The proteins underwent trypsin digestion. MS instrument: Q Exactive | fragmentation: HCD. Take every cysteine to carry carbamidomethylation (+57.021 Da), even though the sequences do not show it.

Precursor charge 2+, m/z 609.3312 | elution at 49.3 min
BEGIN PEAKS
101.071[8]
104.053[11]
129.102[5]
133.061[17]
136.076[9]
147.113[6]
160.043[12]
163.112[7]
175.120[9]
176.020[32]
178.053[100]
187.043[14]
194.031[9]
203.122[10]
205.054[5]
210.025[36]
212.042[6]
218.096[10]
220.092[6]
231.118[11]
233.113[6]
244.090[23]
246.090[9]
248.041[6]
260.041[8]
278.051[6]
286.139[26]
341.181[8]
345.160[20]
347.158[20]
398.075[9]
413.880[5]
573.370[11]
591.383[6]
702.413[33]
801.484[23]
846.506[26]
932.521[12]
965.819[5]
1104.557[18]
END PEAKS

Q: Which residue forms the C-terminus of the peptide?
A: R (arginine).

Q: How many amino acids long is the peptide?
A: 11 residues long.

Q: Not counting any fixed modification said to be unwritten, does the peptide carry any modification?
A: No, none.

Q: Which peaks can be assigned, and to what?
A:
175.120 y1 +R
573.370 y5
702.413 y6 +E
801.484 y7 +V
932.521 y8 +M
286.139 b3 +LGD
104.053 imm M

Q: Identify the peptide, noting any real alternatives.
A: LGDMVEVSVLR [0.99]

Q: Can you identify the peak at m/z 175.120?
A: The annotation at m/z 175.120 is y1, which stands for the last residue (R), charge 1+.

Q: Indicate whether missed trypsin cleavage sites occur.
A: No site was missed.

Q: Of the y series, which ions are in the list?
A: y1, y5, y6, y7 and y8.